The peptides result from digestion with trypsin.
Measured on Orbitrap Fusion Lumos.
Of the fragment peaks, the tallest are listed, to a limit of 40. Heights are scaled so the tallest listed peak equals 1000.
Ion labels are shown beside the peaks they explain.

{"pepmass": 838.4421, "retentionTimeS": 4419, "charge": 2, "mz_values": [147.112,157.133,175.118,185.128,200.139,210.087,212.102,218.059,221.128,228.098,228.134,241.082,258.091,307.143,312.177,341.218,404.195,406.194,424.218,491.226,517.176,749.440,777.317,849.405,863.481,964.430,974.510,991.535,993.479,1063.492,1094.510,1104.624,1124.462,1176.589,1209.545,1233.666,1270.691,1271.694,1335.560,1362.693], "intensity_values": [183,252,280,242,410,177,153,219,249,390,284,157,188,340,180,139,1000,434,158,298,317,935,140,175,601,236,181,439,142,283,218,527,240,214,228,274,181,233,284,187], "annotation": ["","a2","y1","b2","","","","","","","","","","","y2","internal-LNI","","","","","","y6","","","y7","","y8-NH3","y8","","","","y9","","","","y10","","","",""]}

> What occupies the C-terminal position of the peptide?
Arginine, symbol R.

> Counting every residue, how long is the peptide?
Its length is 14 residues.

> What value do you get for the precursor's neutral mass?
With 1.00728 as the proton mass, (m/z − 1.00728) × 2 = 1674.870 Da.

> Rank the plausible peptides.
ALEEELQNPLNIHR (prob. 0.99)

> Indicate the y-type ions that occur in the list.
y1, y2, y6, y7, y8, y9 and y10.

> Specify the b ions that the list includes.
b2.